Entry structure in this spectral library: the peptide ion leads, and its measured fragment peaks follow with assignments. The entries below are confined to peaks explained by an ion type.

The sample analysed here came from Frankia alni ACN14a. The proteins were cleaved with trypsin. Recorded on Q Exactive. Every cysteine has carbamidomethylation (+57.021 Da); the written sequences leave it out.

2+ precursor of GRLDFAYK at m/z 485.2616
    {84.081, 273} <imm(K-NH3)>
    {86.097, 343} <imm(L/I)>
    {112.087, 74} <imm(R-NH3)>
    {120.081, 213} <imm(F)>
    {129.102, 524} <y1-H2O>
    {130.087, 368} <y1-NH3>
    {136.076, 1000} <imm(Y)>
    {147.113, 521} <y1>
    {197.103, 66} <b2-NH3>
    {310.176, 205} <y2>
    {442.241, 266} <b4>
    {589.310, 203} <b5>
    {632.355, 160} <a6>
    {660.346, 488} <b6>
    {795.414, 207} <a7>
    {823.412, 122} <b7>
Assignment confidence: 99%

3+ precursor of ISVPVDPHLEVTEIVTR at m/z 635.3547
    {173.129, 154} <a2>
    {175.119, 365} <y1>
    {183.113, 181} <b2-H2O>
    {201.124, 285} <b2>
    {282.181, 216} <b3-H2O>
    {312.155, 507} <int PVD>
    {348.203, 61} <int PHL>
    {375.236, 63} <y3>
    {477.245, 60} <int PHLE>
    {488.319, 68} <y4>
    {535.625, 83} <y14+++>
    {546.266, 102} <int PVDPH>
    {598.836, 326} <y10++>
    {617.361, 73} <y5>
    {647.362, 1000} <y11++>
    {704.870, 96} <y12++>
    {718.411, 157} <y6>
    {802.936, 701} <y14++>
    {817.479, 205} <y7>
    {852.468, 78} <y15++>
    {946.521, 398} <y8>
    {1059.605, 443} <y9>
    {1196.672, 75} <y10>
    {1293.717, 246} <y11>
    {1408.756, 57} <y12>
Assignment confidence: 99%